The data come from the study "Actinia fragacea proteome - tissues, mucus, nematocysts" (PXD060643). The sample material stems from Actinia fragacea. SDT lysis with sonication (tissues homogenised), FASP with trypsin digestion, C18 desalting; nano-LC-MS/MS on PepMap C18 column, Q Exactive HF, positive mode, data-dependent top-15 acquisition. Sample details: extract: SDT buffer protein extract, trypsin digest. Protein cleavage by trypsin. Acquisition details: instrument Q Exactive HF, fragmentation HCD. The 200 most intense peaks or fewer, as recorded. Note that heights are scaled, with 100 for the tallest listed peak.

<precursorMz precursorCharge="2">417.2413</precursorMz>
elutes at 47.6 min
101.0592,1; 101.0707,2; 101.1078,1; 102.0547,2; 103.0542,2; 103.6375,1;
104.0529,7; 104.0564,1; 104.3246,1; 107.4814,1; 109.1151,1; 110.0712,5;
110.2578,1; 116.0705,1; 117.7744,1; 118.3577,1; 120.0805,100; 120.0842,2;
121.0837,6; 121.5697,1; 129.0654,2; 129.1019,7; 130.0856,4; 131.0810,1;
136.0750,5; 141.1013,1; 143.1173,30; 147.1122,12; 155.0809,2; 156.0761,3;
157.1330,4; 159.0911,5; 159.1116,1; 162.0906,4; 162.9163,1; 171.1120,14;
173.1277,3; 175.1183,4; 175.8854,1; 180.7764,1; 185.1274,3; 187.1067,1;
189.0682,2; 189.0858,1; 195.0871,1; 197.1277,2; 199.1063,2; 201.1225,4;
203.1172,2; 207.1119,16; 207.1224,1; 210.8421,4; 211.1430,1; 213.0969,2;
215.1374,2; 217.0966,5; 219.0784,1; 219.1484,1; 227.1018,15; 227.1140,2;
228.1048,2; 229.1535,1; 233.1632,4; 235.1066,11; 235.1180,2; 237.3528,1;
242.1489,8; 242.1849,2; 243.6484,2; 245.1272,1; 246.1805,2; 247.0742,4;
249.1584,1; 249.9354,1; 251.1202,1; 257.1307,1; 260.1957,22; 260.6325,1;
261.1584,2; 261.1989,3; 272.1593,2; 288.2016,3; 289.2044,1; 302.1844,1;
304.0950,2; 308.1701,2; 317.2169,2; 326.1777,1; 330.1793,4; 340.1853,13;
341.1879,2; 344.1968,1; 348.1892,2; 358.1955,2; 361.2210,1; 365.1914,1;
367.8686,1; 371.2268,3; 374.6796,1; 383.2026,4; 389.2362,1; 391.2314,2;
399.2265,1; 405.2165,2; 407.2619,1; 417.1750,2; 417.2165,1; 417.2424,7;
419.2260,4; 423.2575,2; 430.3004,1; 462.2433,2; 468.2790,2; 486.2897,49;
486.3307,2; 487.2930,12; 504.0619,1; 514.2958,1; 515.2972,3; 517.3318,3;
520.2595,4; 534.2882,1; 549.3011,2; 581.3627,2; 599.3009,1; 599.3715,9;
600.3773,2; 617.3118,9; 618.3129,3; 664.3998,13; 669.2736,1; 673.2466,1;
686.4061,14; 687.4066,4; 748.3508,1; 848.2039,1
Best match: FSIPELK - 99%
Formula: C40H64N8O11
Calculated mass: 832.4695 Da
Explained intensity: 58%
Bonds covered: 6 of 6
Labelled peaks:
* 120.0805 = F immonium
* 486.2897 = y4+
* 260.1957 = y2+
* 207.1119 = a2+
* 227.1018 = int(PE)
* 686.4061 = y6+
* 340.1853 = int(IPE)
* 147.1122 = y1+
* 487.2930 = y4+ M+1
* 235.1066 = b2+
* 599.3715 = y5+
* 129.1019 = y1-H2O+
* 417.2424 = prec++
* 121.0837 = F immonium M+1
* 217.0966 = b2-H2O+
* 201.1225 = int(SI)
* 130.0856 = y1-NH3+
* 330.1793 = b3-H2O+
* 687.4066 = y6+ M+1
* 371.2268 = y3-H2O+
* 173.1277 = int(SI-CO)
* 261.1989 = y2+ M+1
* 199.1063 = int(PE-CO)
* 242.1849 = y2-H2O+
* 341.1879 = int(IPE) M+1
* 468.2790 = y4-H2O+
* 600.3773 = y5+ M+1
* 228.1048 = int(PE) M+1
* 581.3627 = y5-H2O+
* 348.1892 = b3+
* 102.0547 = E immonium
* 243.6484 = y4++
* 389.2362 = y3+
* 211.1430 = int(IP)
* 101.1078 = K immonium